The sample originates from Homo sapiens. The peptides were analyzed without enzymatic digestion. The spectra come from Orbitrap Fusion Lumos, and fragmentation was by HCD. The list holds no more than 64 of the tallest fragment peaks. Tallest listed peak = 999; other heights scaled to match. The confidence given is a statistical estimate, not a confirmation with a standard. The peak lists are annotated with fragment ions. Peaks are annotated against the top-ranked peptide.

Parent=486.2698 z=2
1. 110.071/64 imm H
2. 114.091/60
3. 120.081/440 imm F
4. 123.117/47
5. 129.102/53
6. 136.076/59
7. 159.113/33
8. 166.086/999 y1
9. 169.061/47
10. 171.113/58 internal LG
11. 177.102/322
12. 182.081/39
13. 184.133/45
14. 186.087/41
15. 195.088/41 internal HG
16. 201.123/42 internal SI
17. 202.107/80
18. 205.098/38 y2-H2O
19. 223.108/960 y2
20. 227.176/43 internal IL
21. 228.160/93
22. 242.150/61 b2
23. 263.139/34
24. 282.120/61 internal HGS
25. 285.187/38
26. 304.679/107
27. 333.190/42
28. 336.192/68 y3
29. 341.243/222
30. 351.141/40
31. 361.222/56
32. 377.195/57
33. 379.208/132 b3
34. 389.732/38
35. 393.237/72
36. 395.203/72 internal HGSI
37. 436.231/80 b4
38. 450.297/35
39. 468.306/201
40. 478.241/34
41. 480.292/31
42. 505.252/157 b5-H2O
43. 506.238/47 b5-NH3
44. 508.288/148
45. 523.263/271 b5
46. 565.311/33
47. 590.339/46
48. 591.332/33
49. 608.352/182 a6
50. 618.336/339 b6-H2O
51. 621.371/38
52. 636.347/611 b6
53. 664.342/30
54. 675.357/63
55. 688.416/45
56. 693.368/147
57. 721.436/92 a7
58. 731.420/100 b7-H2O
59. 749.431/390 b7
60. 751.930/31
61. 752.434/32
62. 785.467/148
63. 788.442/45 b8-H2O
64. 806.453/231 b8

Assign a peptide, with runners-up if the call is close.
LQHGSILGF (confidence 99%)

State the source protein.
Glutamate dehydrogenase 2, mitochondrial (GLUD2, P49448), residues 353 to 361; the same sequence is also encoded elsewhere (other genes: 1).

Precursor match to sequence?
Theoretical m/z = 486.2691, thus error = +1.5 ppm.

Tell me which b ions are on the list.
b2, b3, b4, b5, b6, b7 and b8.